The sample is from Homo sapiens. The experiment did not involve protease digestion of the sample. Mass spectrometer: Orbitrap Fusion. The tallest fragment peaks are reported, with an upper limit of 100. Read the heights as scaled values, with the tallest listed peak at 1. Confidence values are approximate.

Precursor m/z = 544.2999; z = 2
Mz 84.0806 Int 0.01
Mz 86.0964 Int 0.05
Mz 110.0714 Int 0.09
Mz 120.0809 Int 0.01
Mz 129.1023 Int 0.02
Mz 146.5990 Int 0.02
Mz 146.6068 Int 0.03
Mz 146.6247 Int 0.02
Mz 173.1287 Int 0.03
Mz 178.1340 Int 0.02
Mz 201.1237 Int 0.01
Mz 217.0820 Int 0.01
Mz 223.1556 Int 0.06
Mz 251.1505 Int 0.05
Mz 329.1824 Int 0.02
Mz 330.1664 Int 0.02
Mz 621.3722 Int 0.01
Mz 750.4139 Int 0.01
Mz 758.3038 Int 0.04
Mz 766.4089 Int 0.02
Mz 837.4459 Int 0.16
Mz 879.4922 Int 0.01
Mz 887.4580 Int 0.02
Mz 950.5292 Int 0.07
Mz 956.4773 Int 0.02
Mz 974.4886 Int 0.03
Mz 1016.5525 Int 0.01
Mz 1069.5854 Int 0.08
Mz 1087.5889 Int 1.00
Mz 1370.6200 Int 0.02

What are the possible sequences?
  HLSELVYRA (confidence 99%)

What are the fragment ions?
immonium L/I = 86.10, immonium H = 110.07, a2 = 223.16, b2 = 251.15, int. LSE = 330.17, y5 = 621.37, y6 = 750.41, y7 = 837.45, y8 = 950.53, precursor = 1087.59

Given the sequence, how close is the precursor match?
Theory gives m/z 544.2984; the error is then +2.8 ppm.

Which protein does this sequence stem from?
Nebulin (NEB, P20929), residues 6856 to 6864.